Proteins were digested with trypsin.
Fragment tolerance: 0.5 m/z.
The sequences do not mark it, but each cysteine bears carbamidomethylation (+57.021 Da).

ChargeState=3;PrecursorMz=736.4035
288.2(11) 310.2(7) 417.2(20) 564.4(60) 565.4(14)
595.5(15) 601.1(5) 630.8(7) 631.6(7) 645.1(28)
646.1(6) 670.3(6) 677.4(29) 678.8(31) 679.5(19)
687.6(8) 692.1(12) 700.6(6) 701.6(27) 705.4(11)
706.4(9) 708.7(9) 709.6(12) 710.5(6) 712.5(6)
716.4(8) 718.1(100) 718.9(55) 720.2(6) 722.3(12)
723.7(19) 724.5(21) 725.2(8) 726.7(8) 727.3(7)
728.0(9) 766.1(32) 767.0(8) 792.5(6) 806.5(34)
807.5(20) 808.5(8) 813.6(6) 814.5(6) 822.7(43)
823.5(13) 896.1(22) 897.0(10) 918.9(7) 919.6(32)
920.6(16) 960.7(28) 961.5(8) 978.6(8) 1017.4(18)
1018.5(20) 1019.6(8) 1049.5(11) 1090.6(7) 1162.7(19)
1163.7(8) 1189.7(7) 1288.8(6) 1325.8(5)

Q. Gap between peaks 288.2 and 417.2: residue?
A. The residue matching the gap of 129.0 is glutamate (E), residue mass 129.0.

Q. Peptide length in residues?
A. It has 18 residues.

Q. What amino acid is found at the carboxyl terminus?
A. Residue: arginine (R).

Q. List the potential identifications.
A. AKLEDLYEQVVLELFELR, probability 99%

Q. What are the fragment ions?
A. 288.2 y2, 417.2 y3, 564.4 y4, 677.4 y5, 806.5 y6, 919.6 y7, 1018.5 y8, 670.3 b6, 1090.6 b9, 1189.7 b10, 595.5 b10(2+), 1288.8 b11, 645.1 b11(2+), 701.6 b12(2+), 766.1 b13(2+), 822.7 b14(2+), 896.1 b15(2+), 960.7 b16(2+), 1017.4 b17(2+), 813.6 b14-H2O(2+), 565.4 y4 iso1, 807.5 y6 iso1, 920.6 y7 iso1, 1019.6 y8 iso1

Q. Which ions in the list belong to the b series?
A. b6, b9, b10, b11, b12, b13, b14, b15, b16 and b17.

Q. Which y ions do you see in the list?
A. y2, y3, y4, y5, y6, y7 and y8.